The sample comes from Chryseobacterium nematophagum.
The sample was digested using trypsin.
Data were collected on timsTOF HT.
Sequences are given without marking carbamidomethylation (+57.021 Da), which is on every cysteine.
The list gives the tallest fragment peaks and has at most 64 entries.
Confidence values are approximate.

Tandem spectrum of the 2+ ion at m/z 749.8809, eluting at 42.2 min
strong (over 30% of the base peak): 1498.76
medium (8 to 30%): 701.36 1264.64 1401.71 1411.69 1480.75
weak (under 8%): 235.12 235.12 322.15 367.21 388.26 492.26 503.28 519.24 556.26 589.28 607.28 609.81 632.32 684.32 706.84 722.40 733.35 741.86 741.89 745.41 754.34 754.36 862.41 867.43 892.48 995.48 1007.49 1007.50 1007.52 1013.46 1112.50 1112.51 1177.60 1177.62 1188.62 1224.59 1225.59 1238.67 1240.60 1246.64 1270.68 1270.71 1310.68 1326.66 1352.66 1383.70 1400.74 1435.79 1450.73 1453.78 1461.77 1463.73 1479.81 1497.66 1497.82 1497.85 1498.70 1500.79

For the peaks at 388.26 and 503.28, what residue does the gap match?
The distance between the peaks is 115.02, which fits the residue mass of aspartate (D), 115.03.

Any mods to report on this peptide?
Negative.

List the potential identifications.
1. PHSGIDFIEDLQK, 99%

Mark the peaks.
388.26  y3
503.28  y4
632.32  y5
745.41  y6
892.48  y7
1007.50  y8
1177.62  y10
1264.64  y11
1401.71  y12
701.36  y12++
235.12  b2
322.15  b3
492.26  b5
607.28  b6
754.36  b7
867.43  b8
556.26  b10++
1224.59  b11
1352.66  b12
1246.64  y11-H2O
1383.70  y12-H2O
589.28  b6-H2O
1498.76  prec

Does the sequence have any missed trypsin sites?
None present.